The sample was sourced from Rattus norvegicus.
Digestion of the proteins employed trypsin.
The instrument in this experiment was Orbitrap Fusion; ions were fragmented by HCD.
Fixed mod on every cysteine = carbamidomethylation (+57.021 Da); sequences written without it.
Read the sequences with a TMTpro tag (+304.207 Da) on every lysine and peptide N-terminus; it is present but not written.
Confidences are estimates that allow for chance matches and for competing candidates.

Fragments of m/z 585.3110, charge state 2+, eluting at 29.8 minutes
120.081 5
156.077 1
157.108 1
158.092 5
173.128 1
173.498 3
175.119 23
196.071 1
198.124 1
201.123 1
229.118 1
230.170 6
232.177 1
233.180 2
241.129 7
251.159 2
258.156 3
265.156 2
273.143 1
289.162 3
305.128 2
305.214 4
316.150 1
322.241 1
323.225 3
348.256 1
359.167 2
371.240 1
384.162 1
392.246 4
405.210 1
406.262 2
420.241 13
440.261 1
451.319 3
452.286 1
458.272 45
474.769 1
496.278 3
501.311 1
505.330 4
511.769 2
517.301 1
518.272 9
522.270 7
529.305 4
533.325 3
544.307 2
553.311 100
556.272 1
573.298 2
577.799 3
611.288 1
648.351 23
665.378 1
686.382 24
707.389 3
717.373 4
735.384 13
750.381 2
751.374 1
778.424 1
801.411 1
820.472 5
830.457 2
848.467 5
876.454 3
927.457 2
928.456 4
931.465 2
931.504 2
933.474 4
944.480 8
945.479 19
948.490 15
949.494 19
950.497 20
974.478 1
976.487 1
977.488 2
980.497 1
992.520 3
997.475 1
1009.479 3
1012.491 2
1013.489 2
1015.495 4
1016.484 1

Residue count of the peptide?
Number of residues: 7.

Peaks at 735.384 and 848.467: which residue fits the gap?
The peaks are 113.083 apart, matching leucine or isoleucine (L/I) with residue mass 113.084.

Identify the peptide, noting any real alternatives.
DIDSLM[Oxidation]R - 98%

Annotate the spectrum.
157.108 = y1-H2O | 158.092 = y1-NH3 | 175.119 = y1 | 258.156 = y2-CH4SO | 305.128 = y2-NH3 | 305.214 = tag ion | 316.150 = internal-IDS | 371.240 = y3-CH4SO | 392.246 = a1 | 420.241 = b1 | 458.272 = y4-CH4SO | 505.330 = a2 | 522.270 = y4 | 533.325 = b2 | 553.311 = precursor-CH4SO(2+) | 573.298 = y5-CH4SO | 648.351 = b3 | 686.382 = y6-CH4SO | 707.389 = a4 | 717.373 = b4-H2O | 735.384 = b4 | 750.381 = y6 | 820.472 = a5 | 830.457 = b5-H2O | 848.467 = b5 | 931.504 = b6-CH4SO | 977.488 = b6-H2O